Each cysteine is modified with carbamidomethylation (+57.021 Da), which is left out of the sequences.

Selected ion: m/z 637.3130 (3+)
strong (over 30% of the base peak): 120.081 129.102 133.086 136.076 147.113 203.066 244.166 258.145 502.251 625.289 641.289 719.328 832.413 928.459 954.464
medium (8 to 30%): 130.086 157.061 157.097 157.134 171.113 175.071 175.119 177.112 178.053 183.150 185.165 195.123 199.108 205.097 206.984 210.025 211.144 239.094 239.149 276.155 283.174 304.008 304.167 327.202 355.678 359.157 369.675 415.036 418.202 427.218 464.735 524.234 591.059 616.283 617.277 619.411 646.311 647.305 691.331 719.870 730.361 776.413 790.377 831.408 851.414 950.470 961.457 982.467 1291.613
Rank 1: no reliable match
Observed mass: 1908.917 Da

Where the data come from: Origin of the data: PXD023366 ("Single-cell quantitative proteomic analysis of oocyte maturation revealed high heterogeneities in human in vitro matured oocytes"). Species: Homo sapiens. Experimental condition: material: oocyte (single cell); time: metaphase II; treatment: in vivo maturation. Digestion protease: trypsin. Instrument = Q Exactive HF; fragmentation = HCD.